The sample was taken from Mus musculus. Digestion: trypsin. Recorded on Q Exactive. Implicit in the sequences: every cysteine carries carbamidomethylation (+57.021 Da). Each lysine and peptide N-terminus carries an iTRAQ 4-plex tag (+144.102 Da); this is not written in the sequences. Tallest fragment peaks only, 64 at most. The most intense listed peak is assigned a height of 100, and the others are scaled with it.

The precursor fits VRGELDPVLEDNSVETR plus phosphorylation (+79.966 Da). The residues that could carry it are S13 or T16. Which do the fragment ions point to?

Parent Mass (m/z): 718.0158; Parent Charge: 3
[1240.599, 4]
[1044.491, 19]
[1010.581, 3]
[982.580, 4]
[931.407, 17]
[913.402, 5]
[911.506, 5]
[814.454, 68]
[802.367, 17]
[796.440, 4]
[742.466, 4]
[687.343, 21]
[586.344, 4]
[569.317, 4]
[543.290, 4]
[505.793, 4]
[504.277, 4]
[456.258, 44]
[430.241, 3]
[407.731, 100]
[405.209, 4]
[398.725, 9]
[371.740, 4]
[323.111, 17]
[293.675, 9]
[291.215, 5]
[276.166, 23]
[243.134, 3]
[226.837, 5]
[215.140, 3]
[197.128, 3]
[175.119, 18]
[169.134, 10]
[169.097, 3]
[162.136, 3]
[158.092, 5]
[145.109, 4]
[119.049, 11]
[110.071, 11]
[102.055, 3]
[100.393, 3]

On the basis of y2+ at 276.166, y3+ at 405.209 and y4+ at 504.277, the site that fits is S13, not T16. Assigned site S13: VRGELDPVLEDNS[Phospho]VETR.

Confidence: 99%
Peak labels: 102.055 -> imm E, 145.109 -> whole tag, 158.092 -> y1-NH3+, 169.134 -> int PV-CO, 175.119 -> y1+, 197.128 -> int PV, 215.140 -> int EL-CO, 243.134 -> int EL, 276.166 -> y2+, 293.675 -> b4++, 398.725 -> b6-H2O++, 405.209 -> y3+, 407.731 -> b6++, 456.258 -> b7++, 504.277 -> y4+, 505.793 -> b8++, 569.317 -> b4-NH3+, 586.344 -> b4+, 687.343 -> y6-H3PO4+, 796.440 -> b6-H2O+, 802.367 -> y7-H3PO4+, 814.454 -> b6+, 911.506 -> b7+, 931.407 -> y8-H3PO4+, 982.580 -> a8+, 1010.581 -> b8+, 1044.491 -> y9-H3PO4+